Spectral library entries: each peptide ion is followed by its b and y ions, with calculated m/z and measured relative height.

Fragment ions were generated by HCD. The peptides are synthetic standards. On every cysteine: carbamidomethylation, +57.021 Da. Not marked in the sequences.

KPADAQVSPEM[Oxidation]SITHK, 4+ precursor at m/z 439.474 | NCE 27
(147.11,17) y1
(226.15,5) b2
(284.17,3) y2
(297.19,4) b3
(306.16,9) b6^2+
(320.16,7) y8^3+
(349.17,4) y9^3+
(385.22,7) y3
(399.21,9) b8^2+
(412.22,16) b4
(447.74,11) b9^2+
(479.74,100) y8^2+
(483.26,28) b5
(523.25,63) y9^2+
(572.79,10) y10^2+
(585.34,5) y5
(611.31,41) b6
(629.29,17) b12^2+
(710.38,8) b7
(732.37,8) y6
(765.37,2) y14^2+
(797.42,3) b8
(861.41,6) y7
(958.47,6) y8

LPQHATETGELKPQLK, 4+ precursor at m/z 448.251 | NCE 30
(147.11,26) y1
(211.14,5) b2
(243.16,2) y4^2+
(260.20,7) y2
(274.15,3) b5^2+
(339.20,6) b3
(363.75,9) y6^2+
(389.20,2) b7^2+
(439.72,5) b8^2+
(456.78,11) y8^2+
(484.60,14) y13^3+
(485.31,58) y4
(507.30,17) y9^2+
(527.29,3) y14^3+
(548.63,4) b15^3+
(559.64,100) y15^3+
(571.82,7) y10^2+
(613.40,11) y5
(622.35,11) y11^2+
(653.34,4) b12^2+
(657.87,15) y12^2+
(726.40,41) y13^2+
(765.90,3) b14^2+
(912.55,6) y8
(1013.60,4) y9
(1064.50,6) b10

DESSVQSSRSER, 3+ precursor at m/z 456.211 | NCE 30
(175.12,12) y1
(245.08,11) b2
(361.18,8) y6^2+
(425.21,10) y7^2+
(474.75,11) y8^2+
(518.26,25) y9^2+
(561.78,100) y10^2+
(626.30,2) y11^2+

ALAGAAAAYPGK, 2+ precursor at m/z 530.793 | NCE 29
(147.11,23) y1
(185.13,100) b2
(204.13,11) y2
(256.17,20) b3
(301.19,85) y3
(313.19,13) b4
(374.70,4) y8^2+
(384.22,14) b5
(438.73,10) y10^2+
(455.26,10) b6
(464.25,25) y4
(526.30,10) b7
(535.29,23) y5
(597.34,8) b8
(606.32,49) y6
(677.36,51) y7
(748.40,17) y8
(760.40,8) b9
(805.42,61) y9
(876.46,88) y10

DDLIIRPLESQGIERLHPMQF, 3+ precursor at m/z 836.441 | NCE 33
(166.09,8) y1
(231.06,6) b2
(294.14,17) y2
(344.15,16) b3
(425.19,3) y3
(457.23,8) b4
(522.24,24) y4
(533.30,1) b9^2+
(659.30,2) y5
(721.86,2) y12^2+
(726.41,5) b6
(868.47,17) b15^2+
(925.01,18) b16^2+
(928.48,2) y7
(936.55,4) b8
(969.50,3) y16^2+
(993.54,100) b17^2+
(1026.05,4) y17^2+
(1042.07,2) b18^2+
(1057.52,3) y8
(1065.59,4) b9
(1082.59,5) y18^2+
(1107.59,15) b19^2+
(1139.13,1) y19^2+
(1227.63,3) y10
(1337.71,2) b12

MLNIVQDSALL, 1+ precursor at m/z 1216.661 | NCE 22
(359.17,9) b3
(472.26,8) b4
(571.33,14) b5
(646.34,24) y6
(699.39,10) b6
(814.41,24) b7
(901.44,15) b8
(972.48,83) b9
(1085.57,100) b10

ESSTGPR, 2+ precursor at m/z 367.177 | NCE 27
(175.12,13) y1
(215.62,5) y4^2+
(217.08,4) b2
(259.14,2) y5^2+
(272.17,25) y2
(329.19,100) y3
(430.24,38) y4
(517.27,44) y5
(604.30,14) y6